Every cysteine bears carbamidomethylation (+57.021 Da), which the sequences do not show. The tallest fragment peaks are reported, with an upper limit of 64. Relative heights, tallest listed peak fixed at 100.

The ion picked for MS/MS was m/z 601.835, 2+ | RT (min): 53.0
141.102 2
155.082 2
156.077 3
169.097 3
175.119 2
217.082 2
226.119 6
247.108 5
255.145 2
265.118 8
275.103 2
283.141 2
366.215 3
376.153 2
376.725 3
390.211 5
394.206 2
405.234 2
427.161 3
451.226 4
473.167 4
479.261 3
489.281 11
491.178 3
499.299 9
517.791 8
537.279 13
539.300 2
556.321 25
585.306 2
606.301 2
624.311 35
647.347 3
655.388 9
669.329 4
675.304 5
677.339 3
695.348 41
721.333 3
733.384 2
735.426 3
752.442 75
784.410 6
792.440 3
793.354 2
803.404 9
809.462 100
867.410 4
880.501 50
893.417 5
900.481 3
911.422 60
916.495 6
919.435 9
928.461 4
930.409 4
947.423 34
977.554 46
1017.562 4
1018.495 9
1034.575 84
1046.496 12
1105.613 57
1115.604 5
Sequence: PAGPAGPVGPVGAR
Probability correct: 99%
Mods: none | Bonds covered: 10 of 13 | From protein: Collagen alpha-1(I) chain (COL1A1, P02452) | Taxon: Homo sapiens | Observed mass: 1201.655 Da | Stretches of unproven order: P10-A13
Peak labels:
| m/z | ion |
|---|---|
| 809.462 | y9 |
| 1034.575 | y12 |
| 752.442 | y8 |
| 1105.613 | y13 |
| 880.501 | y10 |
| 977.554 | y11 |
| 556.321 | y6 |
| 489.281 | y11++ |
| 655.388 | y7 |
| 499.299 | y5 |
| 517.791 | y12++ |
| 226.119 | b3 |
| 451.226 | b6 |
| 647.347 | b8 |
| 792.440 | y9-NH3 |
| 376.725 | y8++ |
| 366.215 | a5 |
| 169.097 | b2 |
| 479.261 | int(PAGPVG) |
| 175.119 | y1 |
| 405.234 | y9++ |
| 141.102 | a2 |
| 394.206 | b5 |
| 283.141 | int(GPAG) |
| 155.082 | int(GP) |

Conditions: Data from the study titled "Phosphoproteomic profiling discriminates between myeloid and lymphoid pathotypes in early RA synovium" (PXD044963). Derived from Homo sapiens. Recorded for this sample: material: synovial tissue biopsy; clinical group: rheumatoid arthritis, lymphoid pathotype; treatment: none (treatment-naive); extract: total proteome. Protease for the digest: trypsin. Data acquired on Q Exactive.